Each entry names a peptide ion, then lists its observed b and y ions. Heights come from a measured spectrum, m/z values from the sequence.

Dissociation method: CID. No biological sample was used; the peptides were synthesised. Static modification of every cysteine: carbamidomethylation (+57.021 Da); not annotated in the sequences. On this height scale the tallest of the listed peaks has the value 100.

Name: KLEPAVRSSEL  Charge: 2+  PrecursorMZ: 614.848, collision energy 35
242.186 ... 7 b2,
261.145 ... 1 y2,
270.163 ... 1 b5²⁺,
296.158 ... 1 y5²⁺,
345.693 ... 1 y6²⁺,
348.177 ... 1 y3,
371.229 ... 22 b3,
381.211 ... 1 y7²⁺,
397.748 ... 1 b7²⁺,
429.738 ... 8 y8²⁺,
435.209 ... 1 y4,
441.264 ... 1 b8²⁺,
468.282 ... 1 b4,
484.780 ... 2 b9²⁺,
539.319 ... 1 b5,
591.310 ... 9 y5,
638.387 ... 4 b6,
690.378 ... 4 y6,
761.415 ... 4 y7,
794.488 ... 2 b7,
858.468 ... 100 y8,
881.520 ... 1 b8,
968.552 ... 1 b9,
987.511 ... 54 y9,
1097.595 ... 1 b10,
1100.595 ... 39 y10

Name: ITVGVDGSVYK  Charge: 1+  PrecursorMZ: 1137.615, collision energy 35
371.229 ... 3 b4,
409.245 ... 5 y3,
470.297 ... 2 b5,
496.277 ... 7 y4,
553.298 ... 100 y5,
585.324 ... 3 b6,
642.346 ... 3 b7,
668.325 ... 57 y6,
729.378 ... 5 b8,
767.393 ... 10 y7,
824.415 ... 42 y8,
828.446 ... 5 b9,
923.483 ... 25 y9,
991.509 ... 5 b10,
1024.531 ... 9 y10

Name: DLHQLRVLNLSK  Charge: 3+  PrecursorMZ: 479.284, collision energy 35
147.113 ... 3 y1,
229.118 ... 6 b2,
234.145 ... 5 y2,
287.682 ... 1 y5²⁺,
304.164 ... 1 b5²⁺,
337.216 ... 1 y6²⁺,
347.229 ... 2 y3,
366.177 ... 16 b3,
382.214 ... 10 b6²⁺,
415.266 ... 10 y7²⁺,
431.748 ... 8 b7²⁺,
461.272 ... 4 y4,
471.808 ... 25 y8²⁺,
488.290 ... 7 b8²⁺,
494.236 ... 6 b4,
535.838 ... 54 y9²⁺,
545.312 ... 27 b9²⁺,
574.356 ... 3 y5,
601.854 ... 25 b10²⁺,
604.367 ... 100 y10²⁺,
607.320 ... 3 b5,
645.370 ... 22 b11²⁺,
660.909 ... 1 y11²⁺,
673.424 ... 6 y6,
763.421 ... 1 b6,
829.525 ... 1 y7,
862.489 ... 1 b7,
942.609 ... 1 y8,
975.573 ... 2 b8,
1070.668 ... 1 y9,
1089.616 ... 1 b9